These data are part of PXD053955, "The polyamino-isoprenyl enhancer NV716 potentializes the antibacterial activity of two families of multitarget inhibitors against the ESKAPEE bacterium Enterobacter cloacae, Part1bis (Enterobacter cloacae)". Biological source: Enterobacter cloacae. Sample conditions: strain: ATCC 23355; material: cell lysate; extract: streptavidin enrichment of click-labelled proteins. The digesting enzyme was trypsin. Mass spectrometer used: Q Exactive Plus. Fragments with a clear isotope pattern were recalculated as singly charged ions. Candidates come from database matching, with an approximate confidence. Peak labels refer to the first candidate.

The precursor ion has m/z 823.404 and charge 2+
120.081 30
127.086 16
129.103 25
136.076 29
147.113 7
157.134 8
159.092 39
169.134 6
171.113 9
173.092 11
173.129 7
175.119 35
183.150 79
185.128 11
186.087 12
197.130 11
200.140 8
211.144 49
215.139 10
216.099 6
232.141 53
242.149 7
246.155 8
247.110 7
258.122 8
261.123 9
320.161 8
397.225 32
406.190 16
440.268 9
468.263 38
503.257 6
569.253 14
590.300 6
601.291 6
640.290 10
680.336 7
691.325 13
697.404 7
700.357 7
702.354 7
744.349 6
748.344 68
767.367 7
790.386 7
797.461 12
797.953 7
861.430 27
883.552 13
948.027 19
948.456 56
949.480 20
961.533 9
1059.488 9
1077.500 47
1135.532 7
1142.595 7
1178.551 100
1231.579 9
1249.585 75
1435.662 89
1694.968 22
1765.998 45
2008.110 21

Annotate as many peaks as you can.
159.092 is immonium W, 171.113 is int IG, 173.092 is int AT, 175.119 is y1, 183.150 is a2, 211.144 is b2, 232.141 is y2, 258.122 is int WA, 397.225 is b3, 440.268 is a4, 468.263 is b4, 503.257 is y5, 680.336 is b6-H2O, 691.325 is y7, 748.344 is y8, 767.367 is b7-H2O, 861.430 is y9, 948.456 is y10, 1059.488 is y11-H2O, 1077.500 is y11, 1178.551 is y12, 1231.579 is y13-H2O, 1249.585 is y13, 1435.662 is y14

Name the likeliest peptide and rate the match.
* PIWATESIGGMGVDGR (confidence 0.99)

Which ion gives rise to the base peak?
m/z 1178.551 represents y12, namely the last 12 residues (TESIGGMGVDGR), charge 1+.

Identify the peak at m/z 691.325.
mz=691.325; ion=y7; description=the last 7 residues (GMGVDGR), charge 1+

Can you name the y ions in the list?
y1, y2, y5, y7, y8, y9, y10, y11, y12, y13 and y14.

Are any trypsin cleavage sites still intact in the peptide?
The peptide contains none.